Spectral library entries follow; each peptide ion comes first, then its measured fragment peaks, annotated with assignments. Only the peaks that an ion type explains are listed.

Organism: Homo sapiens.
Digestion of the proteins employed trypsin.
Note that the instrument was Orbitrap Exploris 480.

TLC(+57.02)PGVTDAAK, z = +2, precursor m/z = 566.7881
-----
1. 127.087 | 6 = internal PG-CO
2. 129.102 | 24 = y1-H2O
3. 130.087 | 4 = y1-NH3
4. 133.043 | 96 = immonium C(cam)
5. 147.113 | 9 = y1
6. 155.081 | 7 = internal PG
7. 187.144 | 88 = a2
8. 215.139 | 29 = b2
9. 218.150 | 4 = y2
10. 254.151 | 5 = internal PGV
11. 289.189 | 8 = y3
12. 315.113 | 4 = internal C(+57.02)PG
13. 375.169 | 10 = b3
14. 379.706 | 19 = y8++
15. 404.216 | 7 = y4
16. 414.182 | 5 = internal C(+57.02)PGV
17. 450.715 | 12 = y9-H2O++
18. 459.722 | 26 = y9++
19. 470.223 | 12 = internal PGVTD
20. 505.263 | 16 = y5
21. 541.260 | 6 = internal PGVTDA
22. 604.327 | 4 = y6
23. 661.355 | 22 = y7
24. 740.394 | 5 = y8-H2O
25. 758.405 | 100 = y8
26. 901.415 | 3 = y9-NH3
27. 918.436 | 27 = y9
-----
Reliability: confident